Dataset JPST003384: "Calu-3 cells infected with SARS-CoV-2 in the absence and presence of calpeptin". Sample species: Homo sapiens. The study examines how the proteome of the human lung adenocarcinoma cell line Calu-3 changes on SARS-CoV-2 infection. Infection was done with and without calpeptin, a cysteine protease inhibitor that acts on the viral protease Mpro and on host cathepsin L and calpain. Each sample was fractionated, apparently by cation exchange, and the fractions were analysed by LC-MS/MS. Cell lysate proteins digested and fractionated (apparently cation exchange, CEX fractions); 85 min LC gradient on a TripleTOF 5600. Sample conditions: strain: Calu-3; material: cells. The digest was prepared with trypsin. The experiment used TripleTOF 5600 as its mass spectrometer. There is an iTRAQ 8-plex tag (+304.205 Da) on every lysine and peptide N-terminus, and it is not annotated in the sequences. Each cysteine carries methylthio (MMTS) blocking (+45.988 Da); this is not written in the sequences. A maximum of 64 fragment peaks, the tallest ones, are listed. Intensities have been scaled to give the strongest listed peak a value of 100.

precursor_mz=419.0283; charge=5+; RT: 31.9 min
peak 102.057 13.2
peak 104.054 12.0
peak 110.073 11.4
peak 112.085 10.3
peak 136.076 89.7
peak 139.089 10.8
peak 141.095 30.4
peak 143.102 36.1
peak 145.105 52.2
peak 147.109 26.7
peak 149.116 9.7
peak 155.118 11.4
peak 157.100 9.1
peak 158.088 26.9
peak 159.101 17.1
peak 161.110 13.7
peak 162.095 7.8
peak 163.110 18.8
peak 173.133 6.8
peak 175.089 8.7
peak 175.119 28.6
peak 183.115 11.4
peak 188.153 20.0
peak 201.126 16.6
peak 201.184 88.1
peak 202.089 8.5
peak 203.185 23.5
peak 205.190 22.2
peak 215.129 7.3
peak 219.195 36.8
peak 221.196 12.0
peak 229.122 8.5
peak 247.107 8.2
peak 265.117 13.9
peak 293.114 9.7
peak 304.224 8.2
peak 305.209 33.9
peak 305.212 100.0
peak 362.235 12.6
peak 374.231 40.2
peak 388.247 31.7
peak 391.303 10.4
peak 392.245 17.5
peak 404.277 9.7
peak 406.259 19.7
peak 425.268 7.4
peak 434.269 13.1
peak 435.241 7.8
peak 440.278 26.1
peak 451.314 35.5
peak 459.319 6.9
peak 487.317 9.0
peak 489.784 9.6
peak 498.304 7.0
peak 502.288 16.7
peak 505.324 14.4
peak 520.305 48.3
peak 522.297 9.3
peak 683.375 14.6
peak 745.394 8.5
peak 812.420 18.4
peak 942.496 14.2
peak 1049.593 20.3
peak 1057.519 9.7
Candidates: {"SQYEVMAEQNRK": "99%"}
Elemental formula: C75[13C]14H147N25[15N]2O28S
Mass error: +0.5 ppm
Intensity explained: 31%
Bonds covered: 8 of 11
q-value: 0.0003
Protein: Keratin, type I cytoskeletal 19 (KRT19, P08727)
Location: 254-265
Organism: Homo sapiens
Measured neutral mass: 2090.105 Da
Fragment annotation:
peak 102.057 13.2 (Imm-E)
peak 104.054 12.0 (Imm-M)
peak 110.073 11.4 (?)
peak 112.085 10.3 (?)
peak 136.076 89.7 (Imm-Y)
peak 139.089 10.8 (?)
peak 141.095 30.4 (?)
peak 143.102 36.1 (?)
peak 145.105 52.2 (?)
peak 147.109 26.7 (?)
peak 149.116 9.7 (?)
peak 155.118 11.4 (?)
peak 157.100 9.1 (?)
peak 158.088 26.9 (?)
peak 159.101 17.1 (?)
peak 161.110 13.7 (?)
peak 162.095 7.8 (?)
peak 163.110 18.8 (?)
peak 173.133 6.8 (?)
peak 175.089 8.7 (?)
peak 175.119 28.6 (?)
peak 183.115 11.4 (?)
peak 188.153 20.0 (?)
peak 201.126 16.6 (?)
peak 201.184 88.1 (?)
peak 202.089 8.5 (?)
peak 203.185 23.5 (?)
peak 205.190 22.2 (?)
peak 215.129 7.3 (?)
peak 219.195 36.8 (?)
peak 221.196 12.0 (?)
peak 229.122 8.5 (?)
peak 247.107 8.2 (?)
peak 265.117 13.9 (?)
peak 293.114 9.7 (?)
peak 304.224 8.2 (?)
peak 305.209 33.9 (?)
peak 305.212 100.0 (intact tag)
peak 362.235 12.6 (?)
peak 374.231 40.2 (?)
peak 388.247 31.7 (?)
peak 391.303 10.4 (?)
peak 392.245 17.5 (b1)
peak 404.277 9.7 (?)
peak 406.259 19.7 (?)
peak 425.268 7.4 (y4²⁺)
peak 434.269 13.1 (?)
peak 435.241 7.8 (?)
peak 440.278 26.1 (?)
peak 451.314 35.5 (y1)
peak 459.319 6.9 (?)
peak 487.317 9.0 (?)
peak 489.784 9.6 (y5²⁺)
peak 498.304 7.0 (?)
peak 502.288 16.7 (b2-H2O)
peak 505.324 14.4 (?)
peak 520.305 48.3 (b2)
peak 522.297 9.3 (?)
peak 683.375 14.6 (b3)
peak 745.394 8.5 (?)
peak 812.420 18.4 (b4)
peak 942.496 14.2 (?)
peak 1049.593 20.3 (y6)
peak 1057.519 9.7 (?)